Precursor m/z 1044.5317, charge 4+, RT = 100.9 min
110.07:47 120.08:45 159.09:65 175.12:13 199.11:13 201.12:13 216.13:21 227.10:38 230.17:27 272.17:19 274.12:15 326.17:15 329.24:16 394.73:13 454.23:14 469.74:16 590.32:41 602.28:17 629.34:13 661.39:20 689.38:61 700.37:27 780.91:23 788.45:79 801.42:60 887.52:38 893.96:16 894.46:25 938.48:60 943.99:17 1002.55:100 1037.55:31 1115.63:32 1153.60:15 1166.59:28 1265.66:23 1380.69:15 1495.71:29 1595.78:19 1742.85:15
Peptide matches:
* VTC[Carbamidomethyl]VVVDISK[TMT6plex]DDPEVQFSWFVDDVEVHTAQTQPR (prob. 90%)
Modifications: carbamidomethylation on C3 and a TMT 6/10/11-plex tag on K10
Formula: C182[13C]4H285N46[15N]O60S
Monoisotopic mass: 4174.0520 Da
Bond coverage: 14 of 33
Measured neutral mass: 4174.098 Da
Order not shown by the fragments: V1-T2, C3-D12, P13-E14, V15-V21, Q30-Q32
Annotation:
- 110.07: imm H
- 120.08: imm F
- 159.09: imm W
- 175.12: y1
- 199.11: int(PE-CO)
- 201.12: b2
- 227.10: int(PE)
- 230.17: intact tag
- 272.17: y2
- 274.12: int(SW)
- 326.17: int(PEV)
- 454.23: int(PEVQ)
- 469.74: y8^2
- 629.34: y5
- 700.37: y6
- 780.91: b12^2
- 801.42: y7
- 893.96: b14^2
- 894.46: b14^2+i
- 938.48: y8
- 1037.55: y9
- 1166.59: y10
- 1265.66: y11
- 1380.69: y12
- 1495.71: y13

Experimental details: Taxonomy: Drosophila melanogaster. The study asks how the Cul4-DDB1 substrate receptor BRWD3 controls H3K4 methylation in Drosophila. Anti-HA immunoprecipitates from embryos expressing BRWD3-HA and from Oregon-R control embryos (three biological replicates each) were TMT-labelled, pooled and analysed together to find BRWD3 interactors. Sample details: material: embryos; time: 18-24 h after egg laying; extract: anti-HA immunoprecipitation; mixed conditions: BRWD3-HA IP and Oregon-R control IP, 3 replicates each. Proteins were cut into peptides with trypsin. Fragment spectra were generated by HCD and measured on Orbitrap Fusion.